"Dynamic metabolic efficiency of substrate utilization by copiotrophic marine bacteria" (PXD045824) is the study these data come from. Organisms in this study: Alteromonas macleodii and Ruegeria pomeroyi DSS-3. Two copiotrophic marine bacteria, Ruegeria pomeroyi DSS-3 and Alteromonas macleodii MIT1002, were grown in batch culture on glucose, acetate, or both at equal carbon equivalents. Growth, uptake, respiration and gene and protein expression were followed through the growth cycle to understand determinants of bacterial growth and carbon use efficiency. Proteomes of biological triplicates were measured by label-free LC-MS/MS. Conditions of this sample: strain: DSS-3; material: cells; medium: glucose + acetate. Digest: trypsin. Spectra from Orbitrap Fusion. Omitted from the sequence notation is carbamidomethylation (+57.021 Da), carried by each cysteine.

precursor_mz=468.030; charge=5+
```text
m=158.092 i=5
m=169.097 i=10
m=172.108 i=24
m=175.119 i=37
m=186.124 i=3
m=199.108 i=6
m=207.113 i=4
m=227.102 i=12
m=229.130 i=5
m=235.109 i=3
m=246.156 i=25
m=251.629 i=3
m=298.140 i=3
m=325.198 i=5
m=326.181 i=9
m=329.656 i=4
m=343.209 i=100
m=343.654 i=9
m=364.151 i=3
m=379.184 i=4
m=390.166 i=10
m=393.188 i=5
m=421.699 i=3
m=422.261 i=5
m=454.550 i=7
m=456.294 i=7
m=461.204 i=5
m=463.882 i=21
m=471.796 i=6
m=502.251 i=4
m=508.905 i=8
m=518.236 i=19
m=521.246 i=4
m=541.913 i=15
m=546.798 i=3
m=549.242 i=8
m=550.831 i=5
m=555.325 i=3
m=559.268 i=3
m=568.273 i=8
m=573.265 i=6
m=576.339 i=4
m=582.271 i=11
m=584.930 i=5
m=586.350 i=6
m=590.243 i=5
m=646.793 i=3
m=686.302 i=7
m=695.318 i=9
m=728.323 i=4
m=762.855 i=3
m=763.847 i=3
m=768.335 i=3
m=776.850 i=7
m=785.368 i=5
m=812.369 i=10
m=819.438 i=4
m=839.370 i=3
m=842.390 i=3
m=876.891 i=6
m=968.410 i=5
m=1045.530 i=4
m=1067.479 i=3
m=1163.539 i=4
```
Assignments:
175.119  y1
246.156  y2
343.209  y3
172.108  y3^2
456.294  y4
819.438  y7
1045.530  y9
158.092  y1-17
229.130  y2-17
325.198  y3-18
326.181  y3-17
169.097  internal-AP
199.108  internal-PE-28
207.113  internal-YA-28
227.102  internal-PE
235.109  internal-YA
298.140  internal-PAE
364.151  internal-EYA
390.166  internal-PEY
461.204  internal-PEYA
549.242  internal-PAENH
590.243  internal-PEYAE
686.302  internal-PAENHH
Shortlist: {"GAPAENHHVGPSHPEYAELPAR": "probable, 90%"}
Mods: none
Elemental formula: C102H150N32O32
Monoisotopic mass: 2335.1094 Da
Intensity explained: 55%
Cleavages seen: 6 of 21
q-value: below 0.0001
From protein: Oligopeptide/dipeptide ABC transporter, periplasmic substrate-binding protein (SPO1659, Q5LSV7)
Protein positions: 415-436
Protein's organism: Ruegeria pomeroyi
Precursor neutral mass: 2335.114 Da